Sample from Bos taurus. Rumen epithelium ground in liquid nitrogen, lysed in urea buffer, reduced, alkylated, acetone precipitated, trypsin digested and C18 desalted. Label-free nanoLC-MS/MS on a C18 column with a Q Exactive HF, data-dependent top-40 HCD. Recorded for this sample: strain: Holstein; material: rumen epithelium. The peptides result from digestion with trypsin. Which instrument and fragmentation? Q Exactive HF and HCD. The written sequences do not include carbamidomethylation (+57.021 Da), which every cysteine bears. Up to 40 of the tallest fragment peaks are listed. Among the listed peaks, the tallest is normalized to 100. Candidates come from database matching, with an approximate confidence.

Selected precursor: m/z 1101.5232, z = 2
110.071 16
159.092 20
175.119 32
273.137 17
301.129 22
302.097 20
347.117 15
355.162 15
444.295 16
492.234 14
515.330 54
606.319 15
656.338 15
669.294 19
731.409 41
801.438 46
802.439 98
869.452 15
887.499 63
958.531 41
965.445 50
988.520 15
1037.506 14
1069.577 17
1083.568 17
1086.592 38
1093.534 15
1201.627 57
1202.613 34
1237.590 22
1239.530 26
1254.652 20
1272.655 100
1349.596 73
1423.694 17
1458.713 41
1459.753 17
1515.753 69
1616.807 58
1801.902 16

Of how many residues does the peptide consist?
22 amino acid residues.

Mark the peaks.
  159.092 Imm-W
  175.119 y1
  302.097 b3
  444.295 y4
  515.330 y5
  669.294 b7-H2O
  731.409 y7
  887.499 y9
  958.531 y10
  1069.577 y11-NH3
  1086.592 y11
  1201.627 y12
  1254.652 y13-H2O
  1272.655 y13
  1458.713 y14
  1515.753 y15
  1616.807 y16
  1801.902 y18

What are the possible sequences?
- EDGVGQTGWADQAGVTDAGLVR, 0.99

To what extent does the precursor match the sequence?
Referenced to the computed m/z of 1101.5247, the error is -1.4 ppm.

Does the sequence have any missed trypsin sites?
There are none.

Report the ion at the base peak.
The peak at m/z 1272.655 is assigned to y13, which represents the last 13 residues (ADQAGVTDAGLVR), charge 1+.

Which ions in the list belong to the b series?
b3.